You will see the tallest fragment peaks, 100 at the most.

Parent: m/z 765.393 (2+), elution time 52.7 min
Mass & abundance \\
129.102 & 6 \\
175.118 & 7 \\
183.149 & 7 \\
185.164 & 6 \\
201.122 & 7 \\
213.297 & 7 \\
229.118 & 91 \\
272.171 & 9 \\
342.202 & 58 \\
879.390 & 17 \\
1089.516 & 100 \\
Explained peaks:
y10: 1089.516
b2: 229.118
b3: 342.202
a2: 201.122
y1: 175.118
Proposed sequence: VELVPITSEGDTNR
Confidence: 0.90
Elemental formula: C64H108N18O25
Precursor neutral mass: 1528.771 Da
Residues the ladder does not order: V1-E2, P5-N13

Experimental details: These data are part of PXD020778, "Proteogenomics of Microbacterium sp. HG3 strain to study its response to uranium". Biological source: Microbacterium sp. Experimental condition: strain: HG3. The peptides come from proteins digested with trypsin. MS/MS acquired on Q Exactive HF.